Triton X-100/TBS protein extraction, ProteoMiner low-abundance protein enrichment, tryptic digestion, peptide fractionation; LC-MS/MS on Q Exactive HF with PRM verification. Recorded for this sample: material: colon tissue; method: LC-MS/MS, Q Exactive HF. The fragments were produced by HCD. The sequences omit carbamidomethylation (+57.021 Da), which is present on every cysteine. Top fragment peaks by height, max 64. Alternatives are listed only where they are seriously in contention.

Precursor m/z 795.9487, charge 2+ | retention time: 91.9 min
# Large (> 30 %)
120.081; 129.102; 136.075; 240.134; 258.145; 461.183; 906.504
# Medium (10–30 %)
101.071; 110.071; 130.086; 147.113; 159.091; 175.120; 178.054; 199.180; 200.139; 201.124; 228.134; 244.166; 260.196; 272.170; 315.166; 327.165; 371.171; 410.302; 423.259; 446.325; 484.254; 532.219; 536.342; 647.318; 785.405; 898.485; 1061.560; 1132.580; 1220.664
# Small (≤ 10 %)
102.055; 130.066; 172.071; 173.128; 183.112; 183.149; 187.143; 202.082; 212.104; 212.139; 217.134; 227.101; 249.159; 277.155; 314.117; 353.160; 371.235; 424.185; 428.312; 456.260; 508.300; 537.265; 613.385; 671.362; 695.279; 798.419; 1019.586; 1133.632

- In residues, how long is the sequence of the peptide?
  A total of 14 residues.

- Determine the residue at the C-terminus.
  K, that is, lysine.

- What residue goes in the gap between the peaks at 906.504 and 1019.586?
  Gap: 113.082 | Match: leucine or isoleucine (L/I) | Residue mass: 113.084

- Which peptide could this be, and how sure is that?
  GSIISNLPSWIYLK
Reliability: 0.99

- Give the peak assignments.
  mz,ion
129.10,y1-H2O
130.09,y1-NH3
136.08,imm. Y
147.11,y1
159.09,imm. W
240.13,b3-H2O
258.15,b3
260.20,y2
315.17,internal ISN
353.16,internal PSW-H2O
371.17,internal PSW
423.26,y3
484.25,internal LPSW
536.34,y4
647.32,internal PSWIY
906.50,y7
1019.59,y8
1133.63,y9
1220.66,y10

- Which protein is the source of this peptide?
  Very-long-chain 3-oxoacyl-CoA reductase (HSD17B12, Q53GQ0), residues 279 to 292.

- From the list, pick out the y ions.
  y1, y2, y3, y4, y7, y8, y9 and y10.

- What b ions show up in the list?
  b3.

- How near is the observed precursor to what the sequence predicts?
  Calc. m/z 795.9481, error +0.7 ppm.